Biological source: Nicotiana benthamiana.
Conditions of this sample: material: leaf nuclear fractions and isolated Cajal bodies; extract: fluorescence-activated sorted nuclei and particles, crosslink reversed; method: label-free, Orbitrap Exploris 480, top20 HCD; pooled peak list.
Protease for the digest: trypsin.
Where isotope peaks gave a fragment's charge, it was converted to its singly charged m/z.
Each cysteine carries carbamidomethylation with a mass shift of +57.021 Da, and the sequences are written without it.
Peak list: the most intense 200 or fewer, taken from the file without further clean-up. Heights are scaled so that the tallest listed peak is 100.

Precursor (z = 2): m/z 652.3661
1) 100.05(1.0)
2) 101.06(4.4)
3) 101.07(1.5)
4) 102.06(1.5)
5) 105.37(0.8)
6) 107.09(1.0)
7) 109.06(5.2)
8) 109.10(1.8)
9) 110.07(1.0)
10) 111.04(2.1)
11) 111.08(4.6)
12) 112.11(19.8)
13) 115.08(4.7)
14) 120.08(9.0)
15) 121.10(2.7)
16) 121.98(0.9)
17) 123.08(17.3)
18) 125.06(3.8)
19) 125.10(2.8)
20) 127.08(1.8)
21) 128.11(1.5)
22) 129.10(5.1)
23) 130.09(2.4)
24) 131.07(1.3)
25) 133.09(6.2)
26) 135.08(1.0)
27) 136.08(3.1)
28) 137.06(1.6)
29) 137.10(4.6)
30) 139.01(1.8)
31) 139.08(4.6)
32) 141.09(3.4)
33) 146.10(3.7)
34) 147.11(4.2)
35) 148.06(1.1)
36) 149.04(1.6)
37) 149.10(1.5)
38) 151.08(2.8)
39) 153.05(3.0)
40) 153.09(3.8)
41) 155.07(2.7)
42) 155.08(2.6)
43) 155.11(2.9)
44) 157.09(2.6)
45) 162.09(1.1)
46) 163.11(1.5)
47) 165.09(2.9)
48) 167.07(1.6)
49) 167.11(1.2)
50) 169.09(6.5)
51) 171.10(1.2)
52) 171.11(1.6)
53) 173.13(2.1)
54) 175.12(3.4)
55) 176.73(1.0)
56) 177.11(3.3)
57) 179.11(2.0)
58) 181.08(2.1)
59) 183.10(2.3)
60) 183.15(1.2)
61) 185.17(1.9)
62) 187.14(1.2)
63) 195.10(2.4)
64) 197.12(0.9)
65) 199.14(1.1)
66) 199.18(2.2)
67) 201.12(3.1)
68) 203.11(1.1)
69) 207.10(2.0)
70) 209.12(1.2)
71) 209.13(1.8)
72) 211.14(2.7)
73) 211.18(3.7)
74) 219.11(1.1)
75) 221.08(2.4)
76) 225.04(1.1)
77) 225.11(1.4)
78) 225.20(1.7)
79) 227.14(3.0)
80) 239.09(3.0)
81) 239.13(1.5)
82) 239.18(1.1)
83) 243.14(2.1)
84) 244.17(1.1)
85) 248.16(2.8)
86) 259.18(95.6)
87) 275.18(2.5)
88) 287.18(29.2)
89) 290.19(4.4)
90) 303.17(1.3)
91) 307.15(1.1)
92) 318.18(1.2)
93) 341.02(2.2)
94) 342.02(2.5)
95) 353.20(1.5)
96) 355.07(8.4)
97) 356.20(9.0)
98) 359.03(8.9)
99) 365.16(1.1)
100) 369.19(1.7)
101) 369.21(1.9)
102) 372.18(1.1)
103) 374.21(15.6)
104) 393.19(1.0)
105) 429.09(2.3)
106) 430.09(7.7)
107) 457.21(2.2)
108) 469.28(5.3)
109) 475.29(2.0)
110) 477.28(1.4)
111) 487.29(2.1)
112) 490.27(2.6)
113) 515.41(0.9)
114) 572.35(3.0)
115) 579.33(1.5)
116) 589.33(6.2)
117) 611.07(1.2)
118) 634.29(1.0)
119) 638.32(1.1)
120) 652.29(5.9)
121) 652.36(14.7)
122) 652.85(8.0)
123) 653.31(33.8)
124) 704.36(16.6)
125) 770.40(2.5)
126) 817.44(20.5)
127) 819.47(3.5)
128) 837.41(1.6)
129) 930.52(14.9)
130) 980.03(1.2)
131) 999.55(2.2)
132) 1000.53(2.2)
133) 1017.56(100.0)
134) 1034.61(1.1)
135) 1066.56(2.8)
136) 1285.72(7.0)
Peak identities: 147.11 = y1, 248.16 = y2, 475.29 = y4, 589.33 = y5, 704.36 = y6, 817.44 = y7, 930.52 = y8, 1017.56 = y9, 287.18 = b2, 374.21 = b3, 487.29 = b4, 129.10 = y1-H2O, 130.09 = y1-NH3, 999.55 = y9-H2O, 1000.53 = y9-NH3, 356.20 = b3-H2O, 469.28 = b4-H2O, 146.10 = a1, 259.18 = a2, 173.13 = int(LS-CO), 201.12 = int(LS), 457.21 = int(LDNN), 120.08 = imm(F)
Leading candidate: (+26)-FLSLLDNNITK 0.65